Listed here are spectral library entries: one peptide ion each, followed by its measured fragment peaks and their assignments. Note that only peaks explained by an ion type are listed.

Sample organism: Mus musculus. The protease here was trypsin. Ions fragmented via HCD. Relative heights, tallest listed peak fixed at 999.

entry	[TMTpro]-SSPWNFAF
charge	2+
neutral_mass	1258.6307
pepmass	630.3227
|| peak_mz || Abund || label ||
|| 120.081 || 999 || F immonium ||
|| 159.092 || 100 || W immonium ||
|| 166.086 || 168 || y1 ||
|| 219.113 || 80 || y2-H2O ||
|| 234.124 || 81 || internal NF-CO ||
|| 237.123 || 98 || y2 ||
|| 256.144 || 33 || internal PW-CO ||
|| 262.119 || 61 || internal NF ||
|| 284.139 || 106 || internal PW ||
|| 301.129 || 16 || internal WN ||
|| 333.156 || 39 || internal NFA ||
|| 384.192 || 13 || y3 ||
|| 392.247 || 88 || b1 ||
|| 398.182 || 159 || internal PWN ||
|| 451.284 || 28 || a2 ||
|| 461.268 || 179 || b2-H2O ||
|| 479.279 || 612 || b2 ||
|| 545.252 || 15 || internal PWNF ||
|| 558.321 || 36 || b3-H2O ||
|| 576.331 || 36 || b3 ||
|| 621.809 || 17 || precursor-NH3++ ||
|| 734.416 || 131 || a4 ||
|| 762.411 || 482 || b4 ||
|| 848.459 || 83 || a5 ||
|| 858.444 || 13 || b5-H2O ||
|| 859.428 || 44 || b5-NH3 ||
|| 876.453 || 931 || b5 ||
|| 995.528 || 38 || a6 ||
|| 1023.522 || 90 || b6 ||
|| 1094.558 || 13 || b7 ||
END
Probability: 0.99

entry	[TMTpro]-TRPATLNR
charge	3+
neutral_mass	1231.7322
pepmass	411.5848
|| peak_mz || Abund || label ||
|| 158.092 || 121 || y1-NH3 ||
|| 175.119 || 637 || y1 ||
|| 270.145 || 63 || internal PAT ||
|| 272.135 || 125 || y2-NH3 ||
|| 281.685 || 237 || b2++ ||
|| 289.162 || 60 || y2 ||
|| 305.214 || 147 || intact tag ||
|| 336.195 || 148 || y6++ ||
|| 402.245 || 67 || y3 ||
|| 405.732 || 55 || y7-NH3++ ||
|| 406.262 || 98 || b1 ||
|| 416.255 || 169 || b5++ ||
|| 472.796 || 78 || b6++ ||
|| 503.293 || 298 || y4 ||
|| 529.819 || 66 || b7++ ||
|| 545.337 || 313 || b2-NH3 ||
|| 574.331 || 184 || y5 ||
|| 653.372 || 91 || y6-H2O ||
|| 654.358 || 125 || y6-NH3 ||
|| 671.383 || 999 || y6 ||
|| 810.456 || 106 || y7-NH3 ||
END
Probability: 0.99